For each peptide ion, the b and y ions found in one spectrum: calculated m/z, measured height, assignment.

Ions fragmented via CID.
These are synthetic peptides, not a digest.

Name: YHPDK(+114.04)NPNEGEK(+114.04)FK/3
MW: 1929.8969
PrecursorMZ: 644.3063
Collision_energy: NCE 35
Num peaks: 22
301.130 37 b2
426.217 1 y6²⁺
435.199 2 b6²⁺
513.209 1 b4
531.764 21 y8²⁺
536.319 3 y3
540.747 3 b8²⁺
588.786 4 y9²⁺
605.268 8 b9²⁺
633.779 2 b10²⁺
665.362 2 y4
709.855 5 y10²⁺
722.383 10 y5
755.347 4 b5
767.368 2 y11²⁺
815.895 100 y12²⁺
851.426 4 y6
869.390 5 b6
884.424 2 y13²⁺
892.903 4 b13²⁺
965.469 2 y7
1062.521 3 y8

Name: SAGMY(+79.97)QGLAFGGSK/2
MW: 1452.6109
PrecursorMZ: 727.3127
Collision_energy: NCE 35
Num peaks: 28
216.098 2 b3
234.145 1 y2
291.166 2 y3
347.138 2 b4
348.188 13 y4
368.703 1 y8²⁺
432.732 1 y9²⁺
495.256 19 y5
554.247 3 y10²⁺
566.293 22 y6
590.168 8 b5
619.767 12 y11²⁺
648.278 48 y12²⁺
679.377 6 y7
683.797 4 y13²⁺
718.227 100 b6
736.399 15 y8
775.248 2 b7
864.457 11 y9
888.332 9 b8
959.369 6 b9
1106.438 7 b10
1107.487 19 y10
1163.459 2 b11
1220.481 1 b12
1238.528 2 y11
1295.549 3 y12
1307.513 4 b13

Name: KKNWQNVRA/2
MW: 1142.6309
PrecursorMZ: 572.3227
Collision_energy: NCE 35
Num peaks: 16
246.156 2 y2
257.197 5 b2
345.224 2 y3
371.240 2 b3
444.228 1 y7²⁺
459.267 9 y4
508.275 100 y8²⁺
527.799 24 b8²⁺
557.319 5 b4
587.326 12 y5
685.378 3 b5
773.405 26 y6
799.421 2 b6
887.448 73 y7
898.489 3 b7
1015.543 12 y8

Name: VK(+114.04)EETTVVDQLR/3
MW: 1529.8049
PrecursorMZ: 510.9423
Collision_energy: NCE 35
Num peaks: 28
171.610 1 b2²⁺
175.119 4 y1
266.148 1 y4²⁺
288.203 8 y2
315.682 33 y5²⁺
342.214 4 b2
351.177 2 b5²⁺
365.216 24 y6²⁺
401.701 7 b6²⁺
416.262 19 y3
451.235 45 b7²⁺
466.264 2 y8²⁺
471.256 2 b3
500.769 53 b8²⁺
530.785 2 y9²⁺
531.289 64 y4
558.283 8 b9²⁺
595.307 2 y10²⁺
600.299 3 b4
622.312 12 b10²⁺
630.357 100 y5
678.854 10 b11²⁺
701.346 7 b5
716.376 2 y11²⁺
729.425 10 y6
802.394 19 b6
830.473 1 y7
901.463 21 b7

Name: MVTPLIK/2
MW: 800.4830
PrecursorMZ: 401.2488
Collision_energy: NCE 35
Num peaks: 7
147.113 2 y1
231.116 29 b2
332.164 5 b3
470.334 8 y4
571.381 100 y5
655.385 2 b6
670.450 25 y6

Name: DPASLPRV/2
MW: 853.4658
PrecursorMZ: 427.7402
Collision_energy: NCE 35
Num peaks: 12
213.087 12 b2
284.124 35 b3
286.182 2 y5²⁺
321.700 5 y6²⁺
369.201 32 b7²⁺
370.227 35 y7²⁺
371.240 100 y3
484.324 48 y4
571.356 60 y5
581.293 5 b6
642.393 27 y6
737.394 12 b7

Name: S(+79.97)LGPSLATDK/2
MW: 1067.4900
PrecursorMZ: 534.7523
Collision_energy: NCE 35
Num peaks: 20
262.140 9 y2
274.158 3 y5²⁺
281.090 51 b2
338.111 36 b3
363.187 21 y3
366.200 67 y7²⁺
394.711 19 y8²⁺
434.225 32 y4
435.164 8 b4
451.253 8 y9²⁺
522.196 21 b5
547.309 11 y5
634.341 6 y6
635.280 11 b6
706.317 4 b7
731.393 88 y7
788.415 100 y8
807.365 5 b8
901.499 1 y9
922.392 14 b9

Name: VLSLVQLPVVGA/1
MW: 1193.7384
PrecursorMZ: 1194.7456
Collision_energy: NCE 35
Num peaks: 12
442.266 6 y5
512.344 2 b5
555.350 8 y6
640.403 11 b6
683.409 5 y7
753.487 64 b7
782.477 1 y8
850.540 3 b8
949.608 29 b9
982.593 2 y10
1048.677 100 b10
1105.698 20 b11

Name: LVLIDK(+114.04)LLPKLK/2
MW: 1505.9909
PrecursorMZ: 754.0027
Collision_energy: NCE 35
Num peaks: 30
213.160 1 b2
260.197 7 y2
326.244 13 b3
356.260 1 y6²⁺
388.292 3 y3
439.328 4 b4
455.292 1 b7²⁺
477.329 4 y7²⁺
485.345 100 y4
511.834 1 b8²⁺
534.842 6 y8²⁺
554.355 8 b5
560.360 1 b9²⁺
591.384 29 y9²⁺
598.429 24 y5
624.408 4 b10²⁺
647.926 63 y10²⁺
680.950 6 b11²⁺
697.461 37 y11²⁺
711.513 19 y6
796.493 8 b6
909.577 17 b7
953.651 26 y7
1022.661 58 b8
1068.678 29 y8
1119.714 6 b9
1181.762 11 y9
1247.809 9 b10
1294.846 7 y10
1360.893 8 b11

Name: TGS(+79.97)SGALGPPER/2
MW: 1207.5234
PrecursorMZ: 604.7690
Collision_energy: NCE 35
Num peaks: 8
498.267 15 y4
555.289 100 y5
654.249 1 b7
668.373 7 y6
711.271 1 b8
739.410 1 y7
796.431 2 y8
883.463 1 y9

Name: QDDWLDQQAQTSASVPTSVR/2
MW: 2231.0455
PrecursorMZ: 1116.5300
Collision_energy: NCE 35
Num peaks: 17
359.120 11 b3
658.283 3 b5
745.420 8 y7
773.310 100 b6
901.369 25 b7
903.489 1 y9
1004.537 2 y10
1029.427 1 b8
1052.501 4 y19²⁺
1100.464 2 b9
1203.633 3 y12
1331.691 16 y13
1459.750 34 y14
1487.640 20 b13
1687.861 1 y16
1873.940 6 y17
1958.873 2 b18

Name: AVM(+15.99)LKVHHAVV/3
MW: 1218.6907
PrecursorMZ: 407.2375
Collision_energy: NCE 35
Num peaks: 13
118.086 3 y1
171.113 7 b2
213.129 1 y4²⁺
217.155 2 y2
318.148 3 b3
395.240 2 y7²⁺
398.231 5 b7²⁺
451.782 7 y8²⁺
466.760 21 b8²⁺
502.279 14 b9²⁺
525.300 49 y9²⁺
551.813 100 b10²⁺
574.834 5 y10²⁺

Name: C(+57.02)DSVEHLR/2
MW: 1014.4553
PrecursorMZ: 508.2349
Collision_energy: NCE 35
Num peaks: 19
175.119 14 y1
276.065 34 b2
277.656 5 y4²⁺
288.203 25 y2
327.190 3 y5²⁺
363.097 28 b3
364.637 3 b6²⁺
370.706 58 y6²⁺
421.179 6 b7²⁺
425.262 52 y3
428.220 12 y7²⁺
462.165 16 b4
554.305 100 y4
591.208 8 b5
653.373 31 y5
728.267 19 b6
740.405 95 y6
841.351 19 b7
855.432 9 y7

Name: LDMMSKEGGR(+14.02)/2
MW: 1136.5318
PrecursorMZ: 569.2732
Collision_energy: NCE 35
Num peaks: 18
189.135 1 y1
229.118 3 b2
303.178 10 y3
324.177 4 y6²⁺
360.159 11 b3
389.697 7 y7²⁺
432.220 21 y4
446.699 6 b8²⁺
455.218 100 y8²⁺
491.199 2 b4
512.731 22 y9²⁺
560.315 59 y5
578.231 2 b5
647.347 39 y6
706.326 2 b6
778.388 17 y7
835.369 5 b7
909.428 6 y8